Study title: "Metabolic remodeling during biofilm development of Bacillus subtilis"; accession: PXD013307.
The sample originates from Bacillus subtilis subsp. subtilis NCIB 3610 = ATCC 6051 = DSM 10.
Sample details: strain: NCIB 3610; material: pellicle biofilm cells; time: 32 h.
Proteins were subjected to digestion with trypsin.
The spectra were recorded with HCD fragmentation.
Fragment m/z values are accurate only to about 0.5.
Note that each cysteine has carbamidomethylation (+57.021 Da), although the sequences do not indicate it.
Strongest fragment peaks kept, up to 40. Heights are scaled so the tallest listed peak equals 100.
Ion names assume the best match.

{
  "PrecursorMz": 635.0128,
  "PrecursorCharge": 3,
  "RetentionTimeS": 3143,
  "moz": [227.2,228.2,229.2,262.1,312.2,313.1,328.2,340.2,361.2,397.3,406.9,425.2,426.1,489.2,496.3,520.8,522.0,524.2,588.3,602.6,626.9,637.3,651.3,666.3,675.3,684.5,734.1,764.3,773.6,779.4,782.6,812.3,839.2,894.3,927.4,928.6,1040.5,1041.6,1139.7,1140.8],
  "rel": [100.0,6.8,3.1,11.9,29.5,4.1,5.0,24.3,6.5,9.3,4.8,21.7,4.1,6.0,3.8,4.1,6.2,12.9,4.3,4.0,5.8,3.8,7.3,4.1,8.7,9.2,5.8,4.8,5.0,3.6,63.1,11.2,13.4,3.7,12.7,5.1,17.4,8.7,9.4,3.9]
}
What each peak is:
b2 227.2
y2 262.1
a3 312.2
b3 340.2
y3 361.2
y7^2 406.9
y4 489.2
y9^2 520.8
y5 588.3
y11^2 626.9
b6 651.3
y6 675.3
y12^2 684.5
y13^2 734.1
b7 764.3
y14^2 782.6
y7 812.3
y15^2 839.2
y8 927.4
y8+i 928.6
y9 1040.5
y9+i 1041.6
y10 1139.7
y10+i 1140.8
Possible peptides:
  PEIPVDLVIDHSVQVDK (99%)
Mass error: +3.5 ppm
Share of listed intensity explained: 79%
Cleavages seen: 14 of 16
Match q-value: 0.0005
Protein's organism: Bacillus subtilis
Peptide ends: one end was not made by the enzyme
Residues the ladder does not order: P1-E2, D16-K17